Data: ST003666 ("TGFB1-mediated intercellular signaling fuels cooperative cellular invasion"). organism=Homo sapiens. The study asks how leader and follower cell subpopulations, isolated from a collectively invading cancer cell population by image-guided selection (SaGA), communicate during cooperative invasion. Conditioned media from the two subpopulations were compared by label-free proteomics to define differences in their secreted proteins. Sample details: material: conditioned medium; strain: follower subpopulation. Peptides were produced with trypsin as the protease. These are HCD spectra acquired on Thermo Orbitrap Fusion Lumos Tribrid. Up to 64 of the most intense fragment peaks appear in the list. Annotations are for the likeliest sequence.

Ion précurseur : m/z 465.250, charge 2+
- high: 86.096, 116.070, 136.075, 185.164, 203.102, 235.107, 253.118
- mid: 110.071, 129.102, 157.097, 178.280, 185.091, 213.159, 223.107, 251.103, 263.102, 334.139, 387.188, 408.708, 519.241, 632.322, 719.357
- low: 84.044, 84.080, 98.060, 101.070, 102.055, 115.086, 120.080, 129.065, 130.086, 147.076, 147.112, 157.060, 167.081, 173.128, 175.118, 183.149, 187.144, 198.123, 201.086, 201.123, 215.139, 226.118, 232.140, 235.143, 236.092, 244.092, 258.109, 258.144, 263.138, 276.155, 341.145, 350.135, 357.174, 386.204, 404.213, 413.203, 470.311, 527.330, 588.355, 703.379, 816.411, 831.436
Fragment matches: 147.112 [y(1)], 276.155 [y(2)], 404.213 [y(3)], 519.241 [y(4)], 632.322 [y(5)], 719.357 [y(6)], 816.411 [y(7)], 408.708 [y(7)^2+], 129.102 [y(1)-18], 130.086 [y(1)-17], 258.144 [y(2)-18], 386.204 [y(3)-18], 387.188 [y(3)-17], 183.149 [a(2)], 357.174 [internal LDQ], 413.203 [internal PSLD], 84.044 [imm(E-18)], 84.080 [imm(K-17)], 86.096 [imm(L/I)], 101.070 [imm(Q)], 102.055 [imm(E)]
Call: IPSLDQEK [very strong]
PTMs: none; Intensity explained: 33%; Cleavages seen: 7 of 7; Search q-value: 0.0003; Protein match: Latent-transforming growth factor beta-binding protein 1 (LTBP1, Q14766); Protein positions: 808-815; Organism: Homo sapiens